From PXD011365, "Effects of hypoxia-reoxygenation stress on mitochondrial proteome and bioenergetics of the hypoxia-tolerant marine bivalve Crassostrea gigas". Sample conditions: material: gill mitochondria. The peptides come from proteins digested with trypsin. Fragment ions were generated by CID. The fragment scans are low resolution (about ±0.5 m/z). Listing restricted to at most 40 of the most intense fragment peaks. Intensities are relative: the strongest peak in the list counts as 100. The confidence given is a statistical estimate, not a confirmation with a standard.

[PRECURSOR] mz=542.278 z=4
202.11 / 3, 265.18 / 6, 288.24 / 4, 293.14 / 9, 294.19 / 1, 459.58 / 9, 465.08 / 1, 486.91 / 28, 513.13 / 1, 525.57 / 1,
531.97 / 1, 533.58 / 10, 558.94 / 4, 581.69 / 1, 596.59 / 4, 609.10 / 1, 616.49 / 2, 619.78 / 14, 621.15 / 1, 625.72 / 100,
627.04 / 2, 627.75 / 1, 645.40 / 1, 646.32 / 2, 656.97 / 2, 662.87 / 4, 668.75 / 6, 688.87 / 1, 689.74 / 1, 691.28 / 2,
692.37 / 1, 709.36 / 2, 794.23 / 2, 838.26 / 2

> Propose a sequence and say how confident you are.
YESLTDPSKLDSGKDLEIR
Est. probability: 0.99

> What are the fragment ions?
- b11++ or y17+++, 625.72
- y13+++, 486.91
- y17-H2O+++ or y17-NH3+++, 619.78
- b2, 293.14
- y8++, 459.58
- a2, 265.18
- y16+++, 596.59
- y2, 288.24
- b6-H2O, 691.28
- b6-H2O 13C, 692.37

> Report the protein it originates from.
Histidine kinase/HSP90-like ATPase domain-containing protein (A0A8W8HTP1), residues 77 to 95; the same sequence is also encoded elsewhere (other genes: 6).

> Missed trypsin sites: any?
2; cleavage was missed after K9 and K14.

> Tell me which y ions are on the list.
y2, y8, y13 and y16.

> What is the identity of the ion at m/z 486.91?
What appears at m/z 486.91 is y13+++, namely the last 13 residues (PSKLDSGKDLEIR), charge 3+.